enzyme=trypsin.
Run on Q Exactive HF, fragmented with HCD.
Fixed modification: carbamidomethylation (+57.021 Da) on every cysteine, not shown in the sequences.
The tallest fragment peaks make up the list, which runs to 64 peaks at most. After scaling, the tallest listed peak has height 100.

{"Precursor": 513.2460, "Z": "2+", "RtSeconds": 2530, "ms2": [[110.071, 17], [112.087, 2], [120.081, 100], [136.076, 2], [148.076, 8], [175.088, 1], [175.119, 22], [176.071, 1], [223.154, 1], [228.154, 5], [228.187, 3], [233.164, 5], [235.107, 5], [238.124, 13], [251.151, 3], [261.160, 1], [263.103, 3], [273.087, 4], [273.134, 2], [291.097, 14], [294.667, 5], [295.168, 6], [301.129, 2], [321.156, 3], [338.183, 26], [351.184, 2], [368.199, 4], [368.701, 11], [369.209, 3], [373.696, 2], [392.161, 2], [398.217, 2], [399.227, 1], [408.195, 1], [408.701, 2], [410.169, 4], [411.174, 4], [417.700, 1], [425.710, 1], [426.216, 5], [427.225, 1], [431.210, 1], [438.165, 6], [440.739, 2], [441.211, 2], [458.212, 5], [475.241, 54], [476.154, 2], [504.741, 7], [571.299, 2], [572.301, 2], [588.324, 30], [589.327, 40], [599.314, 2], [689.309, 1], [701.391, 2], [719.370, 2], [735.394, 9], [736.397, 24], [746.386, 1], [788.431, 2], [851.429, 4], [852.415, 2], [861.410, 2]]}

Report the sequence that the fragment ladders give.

With a charge of 2+, the precursor at m/z 513.2460 amounts to 1024.477 Da as a neutral molecule.

y ladder as read from the C-terminus, with water plus a proton (19.018) as the base:
y1 175.119: +156.101 = R
y2 338.183: +163.064 = Y
y3 475.241: +137.058 = H
y4 588.324: +113.083 = L/I
y5 735.394: +147.070 = F
Subtract the last y ion from the whole peptide (MH+): 290.09 = a gap that this step does not resolve

Reading from the N-terminal end, the b series starts at a proton (1.007):
b1 176.071: +175.064 = F with the terminal +27.99
b2 291.097: +115.026 = D
b3 438.165: +147.068 = F

(fo)-FDFLHYR matches; calculated mass 1024.477 Da. Caveat: nothing in these steps tells L from I.

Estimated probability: 90%
Annotated peaks: H immonium (110.071), R-NH3 immonium (112.087), F immonium (120.081), Y immonium (136.076), a_1 (148.076), y_1 (175.119), b_1 (176.071), int LH-CO (223.154), int FL-CO (233.164), int LH (251.151), int FL (261.160), a_2 (263.103), b_2-H2O (273.087), int HY-CO (273.134), b_2 (291.097), y_4^2 (294.667), int HY (301.129), y_2-NH3 (321.156), y_2 (338.183), y_5^2 (368.199), int FLH (398.217), a_3 (410.169), y_6^2 (425.710), b_3 (438.165), y_3-NH3 (458.212), y_3 (475.241), p-NH3^2 (504.741), y_4-NH3 (571.299), y_4 (588.324), y_5 (735.394)